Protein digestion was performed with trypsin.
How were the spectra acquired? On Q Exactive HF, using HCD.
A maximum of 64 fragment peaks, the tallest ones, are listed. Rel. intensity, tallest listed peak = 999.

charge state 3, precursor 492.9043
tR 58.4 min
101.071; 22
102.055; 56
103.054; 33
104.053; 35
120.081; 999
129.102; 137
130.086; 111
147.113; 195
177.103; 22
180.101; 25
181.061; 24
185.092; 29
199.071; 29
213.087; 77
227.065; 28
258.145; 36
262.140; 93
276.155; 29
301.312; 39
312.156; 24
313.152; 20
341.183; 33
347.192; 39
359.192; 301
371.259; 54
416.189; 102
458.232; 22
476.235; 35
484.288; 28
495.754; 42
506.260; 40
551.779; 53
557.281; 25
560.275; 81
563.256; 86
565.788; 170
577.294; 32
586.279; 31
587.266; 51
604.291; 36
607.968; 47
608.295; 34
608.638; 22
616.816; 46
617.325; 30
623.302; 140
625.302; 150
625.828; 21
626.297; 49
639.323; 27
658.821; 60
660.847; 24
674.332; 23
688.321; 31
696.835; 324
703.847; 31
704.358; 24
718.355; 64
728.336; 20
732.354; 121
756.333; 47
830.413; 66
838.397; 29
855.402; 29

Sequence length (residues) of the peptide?
A total of 12 residues.

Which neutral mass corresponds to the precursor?
1475.691 Da; that is (m/z − 1.00728) times 3.

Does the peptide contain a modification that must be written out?
Modifications to report: none.

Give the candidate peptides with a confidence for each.
EDIERMVQEAEK
Probability: 0.99
Other contenders: n/a

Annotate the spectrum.
101.07 Imm-Q; 102.06 a1; 104.05 Imm-M; 129.10 y1-H2O; 130.09 y1-NH3; 147.11 y1; 227.07 b2-H2O; 258.15 y2-H2O; 276.16 y2; 313.15 b5-H2O++; 347.19 y3; 476.24 y4; 495.75 y8++; 560.28 y9++; 586.28 y5-H2O; 587.27 y5-NH3; 604.29 y5; 616.82 y10++; 674.33 y11++; 756.33 b6-H2O; 855.40 b7-H2O
Likely co-fragmented peptide: FGSRDPVRTNFDAFPDK (4+), giving 262.14 y2; 359.19 y3; 506.26 y4; 563.26 b5; 577.29 y5